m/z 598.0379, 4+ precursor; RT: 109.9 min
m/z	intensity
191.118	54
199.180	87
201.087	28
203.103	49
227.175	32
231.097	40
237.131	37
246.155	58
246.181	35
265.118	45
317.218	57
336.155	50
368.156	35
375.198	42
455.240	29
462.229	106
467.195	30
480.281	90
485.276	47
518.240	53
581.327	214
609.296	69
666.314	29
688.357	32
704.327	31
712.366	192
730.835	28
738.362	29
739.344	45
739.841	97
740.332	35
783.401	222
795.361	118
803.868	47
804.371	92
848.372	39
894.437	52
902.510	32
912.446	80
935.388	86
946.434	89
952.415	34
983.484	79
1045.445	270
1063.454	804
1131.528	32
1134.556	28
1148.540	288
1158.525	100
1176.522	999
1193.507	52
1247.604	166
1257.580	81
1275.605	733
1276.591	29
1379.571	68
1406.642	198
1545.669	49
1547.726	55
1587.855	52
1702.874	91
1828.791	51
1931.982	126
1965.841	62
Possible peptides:
#1 TEHTQNHSQIVMAEAMTYAVK [99%]
Modifications: none | Calculated mass: 2388.1202 Da | Mass error: +1.0 ppm | Explained intensity: 55% | Cleavages seen: 14 of 20 | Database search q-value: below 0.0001 | From protein: Cytosol aminopeptidase (g.23098, A0A1B6G7K8) | Protein positions: 346-366 | Precursor neutral mass: 2388.122 Da
Assigned peaks: 201.087 is int. AE | 203.103 is a2 | 231.097 is b2 | 246.181 is y2 | 265.118 is int. TY | 317.218 is y3 | 336.155 is int. TYA | 368.156 is b3 | 467.195 is int. AMTY | 480.281 is y4 | 581.327 is y5 | 712.366 is y6 | 730.835 is b13-17^2+ | 739.344 is b13^2+ | 783.401 is y7 | 795.361 is b14-17^2+ | 803.868 is b14^2+ | 848.372 is b7 | 894.437 is y8-18 | 912.446 is y8 | 935.388 is b8 | 983.484 is y9 | 1045.445 is b9-18 | 1063.454 is b9 | 1158.525 is b10-18 | 1247.604 is a11 | 1275.605 is b11 | 1406.642 is b12

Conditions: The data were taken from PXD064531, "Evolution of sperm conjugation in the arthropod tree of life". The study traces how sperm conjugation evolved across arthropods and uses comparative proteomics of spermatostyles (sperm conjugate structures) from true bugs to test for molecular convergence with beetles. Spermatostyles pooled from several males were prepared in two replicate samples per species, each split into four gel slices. The sample: organism: Cuerna striata; material: spermatostyles (pooled from several males); extract: SDS-PAGE gel slice, in-gel tryptic digest; fraction: gel slice 4. Enzyme used for proteolysis: trypsin. Spectra from Orbitrap Fusion Lumos.